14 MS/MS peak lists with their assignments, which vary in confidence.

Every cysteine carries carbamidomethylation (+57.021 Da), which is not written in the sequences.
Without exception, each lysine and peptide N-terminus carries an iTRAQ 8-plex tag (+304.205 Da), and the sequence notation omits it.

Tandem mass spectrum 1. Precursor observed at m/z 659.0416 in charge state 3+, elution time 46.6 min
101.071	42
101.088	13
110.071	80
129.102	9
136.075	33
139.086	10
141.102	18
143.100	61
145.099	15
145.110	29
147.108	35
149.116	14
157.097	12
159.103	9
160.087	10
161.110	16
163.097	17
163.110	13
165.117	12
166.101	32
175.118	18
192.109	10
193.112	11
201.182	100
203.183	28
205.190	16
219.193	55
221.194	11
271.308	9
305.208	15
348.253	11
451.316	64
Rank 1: unidentified

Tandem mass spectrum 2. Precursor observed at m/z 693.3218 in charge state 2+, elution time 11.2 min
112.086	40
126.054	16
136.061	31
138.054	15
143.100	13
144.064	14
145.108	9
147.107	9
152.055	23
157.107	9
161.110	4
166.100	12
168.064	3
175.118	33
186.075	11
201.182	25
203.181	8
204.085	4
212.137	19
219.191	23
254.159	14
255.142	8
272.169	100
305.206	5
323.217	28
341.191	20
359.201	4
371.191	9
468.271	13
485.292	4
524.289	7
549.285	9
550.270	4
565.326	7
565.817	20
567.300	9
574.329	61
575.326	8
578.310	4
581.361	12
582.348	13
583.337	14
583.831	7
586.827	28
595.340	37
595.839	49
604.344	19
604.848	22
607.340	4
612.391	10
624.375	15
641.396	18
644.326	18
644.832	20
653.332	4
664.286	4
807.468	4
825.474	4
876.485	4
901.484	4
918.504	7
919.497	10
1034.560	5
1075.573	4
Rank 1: YRS[Phospho]RS[Phospho]PR [0.80] or something unlisted [0.20]
Matched peaks: 175.12: y1, 272.17: y2, 468.27: b1, 624.38: b2, 157.11: y1-H2O, 254.16: y2-H2O, 255.14: y2-NH3, 341.19: y3-H3PO4, 664.29: y5-H3PO4, 607.34: b2-NH3, 644.33: parent-H3PO4 2+, 112.09: imm R-NH3, 644.83: parent-H3PO4 2+ 13C

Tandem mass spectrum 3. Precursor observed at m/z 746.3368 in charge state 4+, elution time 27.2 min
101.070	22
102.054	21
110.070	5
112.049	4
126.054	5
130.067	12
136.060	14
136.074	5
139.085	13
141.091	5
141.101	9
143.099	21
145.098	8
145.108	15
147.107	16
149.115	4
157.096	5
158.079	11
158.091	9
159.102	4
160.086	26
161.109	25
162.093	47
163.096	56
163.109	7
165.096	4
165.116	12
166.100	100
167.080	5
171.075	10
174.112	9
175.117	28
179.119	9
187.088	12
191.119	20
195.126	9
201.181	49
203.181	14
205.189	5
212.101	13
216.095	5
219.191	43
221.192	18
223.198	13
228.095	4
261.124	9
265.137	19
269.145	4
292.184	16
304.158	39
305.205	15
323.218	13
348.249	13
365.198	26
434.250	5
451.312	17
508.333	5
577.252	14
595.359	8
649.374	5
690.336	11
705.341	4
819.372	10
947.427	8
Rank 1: KES[Phospho]DDEDEPNTSQELSADER [0.75] or KESDDEDEPNTS[Phospho]QELSADER [0.10] or something unlisted [0.15]
Matched peaks, assuming the first: 175.12: y1, 304.16: y2, 577.25: y5, 690.34: y6, 819.37: y7, 947.43: y8, 158.09: y1-NH3, 705.34: b7-H3PO4 2+, 101.07: imm Q, 102.05: imm E

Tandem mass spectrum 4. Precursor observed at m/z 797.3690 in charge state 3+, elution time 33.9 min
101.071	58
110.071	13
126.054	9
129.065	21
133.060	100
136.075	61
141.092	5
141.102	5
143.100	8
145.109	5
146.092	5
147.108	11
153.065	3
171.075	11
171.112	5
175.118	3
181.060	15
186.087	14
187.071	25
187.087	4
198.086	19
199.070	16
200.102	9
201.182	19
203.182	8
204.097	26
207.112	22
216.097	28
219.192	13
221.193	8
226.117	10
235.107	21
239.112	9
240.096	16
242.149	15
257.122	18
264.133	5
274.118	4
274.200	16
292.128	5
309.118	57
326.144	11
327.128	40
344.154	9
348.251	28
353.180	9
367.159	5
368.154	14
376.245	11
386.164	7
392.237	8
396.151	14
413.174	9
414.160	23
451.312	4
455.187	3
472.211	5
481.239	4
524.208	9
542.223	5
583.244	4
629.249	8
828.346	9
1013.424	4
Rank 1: unassigned

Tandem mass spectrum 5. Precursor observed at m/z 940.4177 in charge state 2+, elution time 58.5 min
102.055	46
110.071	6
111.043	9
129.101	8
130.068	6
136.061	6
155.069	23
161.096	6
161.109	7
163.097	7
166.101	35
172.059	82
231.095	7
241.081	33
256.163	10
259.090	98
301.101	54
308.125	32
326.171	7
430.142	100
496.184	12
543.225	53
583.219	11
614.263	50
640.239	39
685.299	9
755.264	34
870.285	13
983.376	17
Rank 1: unknown

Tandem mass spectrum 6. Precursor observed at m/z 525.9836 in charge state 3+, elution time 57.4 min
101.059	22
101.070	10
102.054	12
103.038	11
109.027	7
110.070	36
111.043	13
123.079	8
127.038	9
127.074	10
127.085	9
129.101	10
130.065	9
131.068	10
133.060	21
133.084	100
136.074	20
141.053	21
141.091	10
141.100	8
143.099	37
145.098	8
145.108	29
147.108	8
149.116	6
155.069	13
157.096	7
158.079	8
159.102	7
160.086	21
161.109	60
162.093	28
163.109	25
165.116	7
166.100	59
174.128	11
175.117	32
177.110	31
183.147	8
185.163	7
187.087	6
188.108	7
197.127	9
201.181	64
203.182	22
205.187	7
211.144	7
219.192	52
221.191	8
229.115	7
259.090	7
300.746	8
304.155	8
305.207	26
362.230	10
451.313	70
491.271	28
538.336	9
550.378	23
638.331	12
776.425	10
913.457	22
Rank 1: GEFFGALVK [0.75] or something unlisted [0.25]
Matched peaks: 451.31: y1, 550.38: y2, 362.23: b1, 491.27: b2, 638.33: b3, 913.46: b6, 102.05: imm E, 305.21: cleaved tag

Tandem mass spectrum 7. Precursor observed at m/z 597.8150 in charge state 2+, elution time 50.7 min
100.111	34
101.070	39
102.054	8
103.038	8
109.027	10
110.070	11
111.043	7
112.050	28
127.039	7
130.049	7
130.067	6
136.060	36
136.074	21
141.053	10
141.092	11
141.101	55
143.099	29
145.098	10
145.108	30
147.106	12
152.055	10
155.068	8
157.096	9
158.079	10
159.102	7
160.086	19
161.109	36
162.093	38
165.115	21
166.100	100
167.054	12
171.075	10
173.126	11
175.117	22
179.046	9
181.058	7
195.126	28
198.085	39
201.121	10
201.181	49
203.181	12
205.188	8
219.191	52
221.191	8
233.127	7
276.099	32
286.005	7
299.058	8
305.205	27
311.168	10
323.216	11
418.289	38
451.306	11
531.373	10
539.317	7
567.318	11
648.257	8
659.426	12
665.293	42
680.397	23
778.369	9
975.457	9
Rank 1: unknown

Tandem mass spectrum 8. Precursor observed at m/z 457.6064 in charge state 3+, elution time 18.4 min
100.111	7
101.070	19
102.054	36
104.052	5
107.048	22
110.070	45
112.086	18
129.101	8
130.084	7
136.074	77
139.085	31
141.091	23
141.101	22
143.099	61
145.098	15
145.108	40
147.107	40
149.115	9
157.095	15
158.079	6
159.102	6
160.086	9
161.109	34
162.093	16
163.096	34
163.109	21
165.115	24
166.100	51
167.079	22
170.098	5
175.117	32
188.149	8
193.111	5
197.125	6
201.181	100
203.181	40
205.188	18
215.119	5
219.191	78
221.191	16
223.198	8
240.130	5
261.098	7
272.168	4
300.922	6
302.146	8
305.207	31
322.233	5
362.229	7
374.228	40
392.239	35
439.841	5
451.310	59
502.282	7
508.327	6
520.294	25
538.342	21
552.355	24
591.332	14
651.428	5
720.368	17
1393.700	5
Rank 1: SQAEISK [0.90]
Error: -3.8 ppm; Bonds covered: 6 of 6
Matched peaks: 451.31: y1, 538.34: y2, 651.43: y3, 392.24: b1, 520.29: b2, 591.33: b3, 720.37: b4, 502.28: b2-H2O, 101.07: imm Q, 102.05: imm E, 305.21: cleaved tag

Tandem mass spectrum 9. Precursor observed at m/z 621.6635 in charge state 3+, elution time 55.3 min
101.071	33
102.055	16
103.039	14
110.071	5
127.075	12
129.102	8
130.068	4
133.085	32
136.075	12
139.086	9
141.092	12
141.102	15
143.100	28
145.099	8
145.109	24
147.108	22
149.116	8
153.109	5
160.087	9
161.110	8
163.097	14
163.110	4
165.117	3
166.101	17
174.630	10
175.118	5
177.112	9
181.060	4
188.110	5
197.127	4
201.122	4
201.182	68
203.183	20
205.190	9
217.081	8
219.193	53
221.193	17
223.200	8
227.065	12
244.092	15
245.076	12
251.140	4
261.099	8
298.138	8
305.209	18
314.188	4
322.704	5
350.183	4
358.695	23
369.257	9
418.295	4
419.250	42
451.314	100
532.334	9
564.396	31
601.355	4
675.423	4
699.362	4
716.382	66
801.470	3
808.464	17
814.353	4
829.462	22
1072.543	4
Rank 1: NLS[Phospho]DLQDELK [0.99]
Error: +2.1 ppm; Bonds covered: 6 of 9
Matched peaks: 451.31: y1, 564.40: y2, 808.46: y4, 419.25: b1, 532.33: b2, 814.35: b4, 675.42: y3-H2O, 601.36: b3-H3PO4, 716.38: b4-H3PO4, 829.46: b5-H3PO4, 1072.54: b7-H3PO4, 101.07: imm Q, 102.06: imm E, 305.21: cleaved tag

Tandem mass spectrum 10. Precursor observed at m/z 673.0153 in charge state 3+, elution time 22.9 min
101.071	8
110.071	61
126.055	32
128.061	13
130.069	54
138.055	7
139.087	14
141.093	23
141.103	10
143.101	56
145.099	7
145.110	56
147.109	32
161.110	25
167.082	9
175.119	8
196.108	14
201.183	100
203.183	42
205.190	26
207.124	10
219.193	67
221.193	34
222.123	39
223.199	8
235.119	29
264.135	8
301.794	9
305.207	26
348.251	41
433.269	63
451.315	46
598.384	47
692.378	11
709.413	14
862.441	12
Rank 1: unknown

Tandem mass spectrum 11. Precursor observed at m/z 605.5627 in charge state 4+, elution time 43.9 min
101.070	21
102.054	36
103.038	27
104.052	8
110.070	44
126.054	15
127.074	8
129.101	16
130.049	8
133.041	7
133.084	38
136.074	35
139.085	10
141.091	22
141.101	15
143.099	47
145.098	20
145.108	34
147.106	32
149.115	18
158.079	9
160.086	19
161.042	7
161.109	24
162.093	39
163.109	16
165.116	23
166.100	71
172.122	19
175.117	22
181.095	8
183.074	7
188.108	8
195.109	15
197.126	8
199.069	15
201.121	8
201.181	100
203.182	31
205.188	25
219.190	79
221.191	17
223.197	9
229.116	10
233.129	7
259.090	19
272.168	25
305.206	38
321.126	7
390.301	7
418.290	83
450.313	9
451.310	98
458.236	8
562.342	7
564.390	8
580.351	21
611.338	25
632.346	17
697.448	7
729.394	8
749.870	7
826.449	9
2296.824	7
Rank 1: not identified

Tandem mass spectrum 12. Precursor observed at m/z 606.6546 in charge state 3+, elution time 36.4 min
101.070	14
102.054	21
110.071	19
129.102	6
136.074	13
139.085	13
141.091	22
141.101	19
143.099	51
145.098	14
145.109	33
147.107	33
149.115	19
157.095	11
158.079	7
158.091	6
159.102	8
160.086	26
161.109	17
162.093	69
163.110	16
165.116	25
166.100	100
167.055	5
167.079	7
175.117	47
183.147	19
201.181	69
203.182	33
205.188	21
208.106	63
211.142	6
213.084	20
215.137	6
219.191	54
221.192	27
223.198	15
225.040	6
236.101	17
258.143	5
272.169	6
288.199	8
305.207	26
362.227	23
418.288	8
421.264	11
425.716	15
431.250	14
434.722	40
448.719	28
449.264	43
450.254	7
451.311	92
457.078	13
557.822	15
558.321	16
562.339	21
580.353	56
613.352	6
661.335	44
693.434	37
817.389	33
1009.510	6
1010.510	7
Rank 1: GSPDSS[Phospho]PLLEK [0.75] or GSPDS[Phospho]SPLLEK [0.20]
Matched peaks, assuming the first: 451.31: y1, 580.35: y2, 693.43: y3, 362.23: b1, 449.26: b2, 661.34: b4, 562.34: y2-H2O, 431.25: b2-H2O, 817.39: b6-H3PO4, 421.26: a2, 102.05: imm E, 305.21: cleaved tag

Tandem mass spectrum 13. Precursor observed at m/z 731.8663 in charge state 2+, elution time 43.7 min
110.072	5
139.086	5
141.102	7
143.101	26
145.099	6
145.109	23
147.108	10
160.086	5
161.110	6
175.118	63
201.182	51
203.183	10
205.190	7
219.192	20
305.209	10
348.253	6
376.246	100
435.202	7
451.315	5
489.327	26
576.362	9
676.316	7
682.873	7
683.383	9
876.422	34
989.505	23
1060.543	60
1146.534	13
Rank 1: AISLTAS[Phospho]MER [0.45] or AISLT[Phospho]ASMER [0.40] or something unlisted [0.15]
Matched peaks, assuming the first: 175.12: y1, 435.20: y3, 376.25: b1, 489.33: b2, 576.36: b3, 676.32: y6-H3PO4, 876.42: y8-H3PO4, 989.51: y9-H3PO4, 348.25: a1, 682.87: parent-H3PO4 2+, 305.21: cleaved tag

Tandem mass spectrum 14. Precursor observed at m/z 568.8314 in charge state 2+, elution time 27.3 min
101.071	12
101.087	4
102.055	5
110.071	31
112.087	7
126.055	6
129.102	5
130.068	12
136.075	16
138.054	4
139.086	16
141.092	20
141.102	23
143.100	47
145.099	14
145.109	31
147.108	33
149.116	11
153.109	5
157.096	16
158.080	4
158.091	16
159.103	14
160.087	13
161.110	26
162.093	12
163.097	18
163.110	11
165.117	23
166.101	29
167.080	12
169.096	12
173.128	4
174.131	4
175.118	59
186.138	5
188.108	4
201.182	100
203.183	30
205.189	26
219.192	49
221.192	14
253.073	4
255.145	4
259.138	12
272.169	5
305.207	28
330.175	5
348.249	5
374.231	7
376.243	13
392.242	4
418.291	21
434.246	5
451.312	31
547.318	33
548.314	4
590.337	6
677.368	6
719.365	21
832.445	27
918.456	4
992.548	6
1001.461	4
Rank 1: no reliable match

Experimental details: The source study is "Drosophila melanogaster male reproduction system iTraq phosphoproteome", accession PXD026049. Sample from Drosophila melanogaster. The study asks how Wolbachia (wMel) infection changes the phosphoproteome of the male reproductive system of Drosophila melanogaster, in relation to spermatogenesis. Male reproductive systems from Wolbachia-infected flies and uninfected (Wolbachia-free) flies were compared in three biological replicates each using iTRAQ labelling and phosphopeptide enrichment. Male reproductive systems (testis, accessory gland, ejaculatory duct and bulb) dissected; proteins extracted, digested, iTRAQ-labelled, phosphopeptides enriched with TiO2; LC-MS/MS on Q Exactive HF. The sample: material: male reproductive system (testis, accessory gland, ejaculatory duct, ejaculatory bulb); extract: TiO2 phosphopeptide enrichment; mixed conditions: Wolbachia wMel-infected and uninfected males, 3 replicates each. The protease used was trypsin. Fragmentation by HCD; spectra measured on Q Exactive HF.